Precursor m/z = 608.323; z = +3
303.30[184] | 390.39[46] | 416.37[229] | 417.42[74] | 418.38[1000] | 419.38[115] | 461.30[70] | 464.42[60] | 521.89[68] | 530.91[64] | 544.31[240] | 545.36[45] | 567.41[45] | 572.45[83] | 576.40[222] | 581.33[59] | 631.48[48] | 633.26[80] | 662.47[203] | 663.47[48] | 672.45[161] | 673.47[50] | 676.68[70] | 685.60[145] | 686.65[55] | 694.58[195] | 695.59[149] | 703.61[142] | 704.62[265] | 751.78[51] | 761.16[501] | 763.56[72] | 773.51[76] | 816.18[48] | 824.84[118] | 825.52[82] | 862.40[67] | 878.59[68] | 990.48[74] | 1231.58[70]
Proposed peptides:
1. [+304.2054]-LPFTDGDTQQLQR - 99%
Modified residues: an iTRAQ 8-plex tag on the N-terminus; Elemental formula: C72[13C]7H127N22[15N]O26; Theoretical neutral mass: 1821.9528 Da; Precursor neutral mass: 1821.947 Da
Peak identities: {"y2": 303.30, "a1": 390.39, "y3": 416.37, "y3 isotope": 417.42, "b1": 418.38, "b1 isotope": 419.38, "y8-H2O^2": 464.42, "y9-H2O^2": 521.89, "y9^2": 530.91, "y4": 544.31, "y4 isotope": 545.36, "b8-H2O^2": 567.41, "y10-H2O^2": 572.45, "b8^2": 576.40, "y10^2": 581.33, "b9-H2O^2": 631.48, "b3": 662.47, "b3 isotope": 663.47, "y5": 672.45, "y5 isotope": 673.47, "y12-H2O^2": 694.58, "y12^2": 703.61, "b10^2": 704.62, "b11^2": 761.16, "b4": 763.56, "y6": 773.51, "b12-H2O^2": 816.18, "b12^2": 824.84, "b5": 878.59}

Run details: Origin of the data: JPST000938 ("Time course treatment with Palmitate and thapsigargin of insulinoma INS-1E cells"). The sample was taken from Rattus rattus. Sample conditions: material: INS-1E insulinoma cells; strain: INS-1E. Digestion was done with trypsin. Instrument used: LTQ Orbitrap Velos. Fragmentation used: CID. Expect fragment mass errors of up to 0.5 m/z.